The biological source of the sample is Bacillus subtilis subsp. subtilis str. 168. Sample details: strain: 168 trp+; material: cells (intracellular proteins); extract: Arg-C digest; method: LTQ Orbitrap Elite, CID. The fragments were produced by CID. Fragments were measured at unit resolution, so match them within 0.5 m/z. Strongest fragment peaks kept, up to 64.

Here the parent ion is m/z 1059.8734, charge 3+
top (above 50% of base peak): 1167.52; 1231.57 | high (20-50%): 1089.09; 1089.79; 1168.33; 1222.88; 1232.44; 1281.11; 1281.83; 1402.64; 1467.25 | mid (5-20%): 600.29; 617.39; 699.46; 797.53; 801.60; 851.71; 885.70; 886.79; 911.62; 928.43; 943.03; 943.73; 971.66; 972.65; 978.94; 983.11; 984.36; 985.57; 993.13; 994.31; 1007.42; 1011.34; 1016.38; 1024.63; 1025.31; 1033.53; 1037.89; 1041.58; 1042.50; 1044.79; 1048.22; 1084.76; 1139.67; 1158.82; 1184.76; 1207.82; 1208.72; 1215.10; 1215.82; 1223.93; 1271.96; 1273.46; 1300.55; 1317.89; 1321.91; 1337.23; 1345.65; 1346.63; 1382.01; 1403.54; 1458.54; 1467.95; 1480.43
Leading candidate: MIENEVQGVEYIAVN(+0.98)TDAQALNLSKAEVK
P(correct): 35%
Other possibilities: MIENEVQGVEYIAVNTDAQ(+0.98)ALNLSKAEVK [25%]; MIENEVQ(+0.98)GVEYIAVNTDAQALNLSKAEVK [10%]; MIENEVQGVEYIAVNTDAQALN(+0.98)LSKAEVK [10%]
The doubt is over which residue is modified.
Measured neutral mass: 3176.598 Da
Ions assigned under the best match: y22++ = 1167.52, y23++ = 1231.57, y24++ = 1281.11, y23-H2O++ = 1222.88, y26++ or b26++ = 1402.64, y20++ = 1089.79, b20++ = 1089.09, y25++ = 1345.65, y17++ = 886.79, y19++ = 1025.31, y28+++ or y19-H2O++ = 1016.38, b5 = 617.39, y22-H2O++ = 1158.82, y18++ = 943.73, y16++ = 851.71, b5-NH3 = 600.29